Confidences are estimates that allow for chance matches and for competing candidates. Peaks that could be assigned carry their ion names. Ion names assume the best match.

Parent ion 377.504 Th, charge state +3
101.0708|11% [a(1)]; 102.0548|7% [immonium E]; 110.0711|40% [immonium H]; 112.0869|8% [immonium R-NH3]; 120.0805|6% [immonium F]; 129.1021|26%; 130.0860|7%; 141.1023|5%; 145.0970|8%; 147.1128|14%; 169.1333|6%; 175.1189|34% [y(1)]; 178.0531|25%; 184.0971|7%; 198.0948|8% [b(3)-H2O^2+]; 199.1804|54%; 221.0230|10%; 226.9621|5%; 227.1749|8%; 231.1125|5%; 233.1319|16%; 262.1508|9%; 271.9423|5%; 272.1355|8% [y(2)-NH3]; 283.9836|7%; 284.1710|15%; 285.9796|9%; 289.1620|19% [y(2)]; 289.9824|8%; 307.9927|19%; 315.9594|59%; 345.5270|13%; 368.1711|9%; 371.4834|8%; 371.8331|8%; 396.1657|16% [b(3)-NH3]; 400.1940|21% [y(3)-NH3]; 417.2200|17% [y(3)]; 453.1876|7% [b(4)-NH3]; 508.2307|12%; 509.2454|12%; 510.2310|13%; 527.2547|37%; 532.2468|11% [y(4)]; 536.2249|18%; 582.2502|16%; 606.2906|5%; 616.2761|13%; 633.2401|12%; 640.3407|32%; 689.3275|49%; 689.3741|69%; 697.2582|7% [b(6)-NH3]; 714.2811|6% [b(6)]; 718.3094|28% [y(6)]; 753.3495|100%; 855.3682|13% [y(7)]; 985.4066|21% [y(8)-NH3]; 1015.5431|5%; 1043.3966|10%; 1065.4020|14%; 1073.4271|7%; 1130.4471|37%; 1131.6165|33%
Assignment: QFHGEDQNR
Estimated probability: 99%
Share of listed intensity explained: 25%; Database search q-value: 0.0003; Precursor neutral mass: 1129.490 Da

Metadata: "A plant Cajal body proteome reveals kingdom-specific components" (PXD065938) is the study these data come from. Species sampled: Nicotiana benthamiana. Sample details: material: leaf nuclear fractions and isolated Cajal bodies; extract: fluorescence-activated sorted nuclei and particles, crosslink reversed; method: label-free, Orbitrap Exploris 480, top20 HCD; pooled peak list. The digestion used trypsin. The software merged each recognised isotope cluster into one peak at charge 1.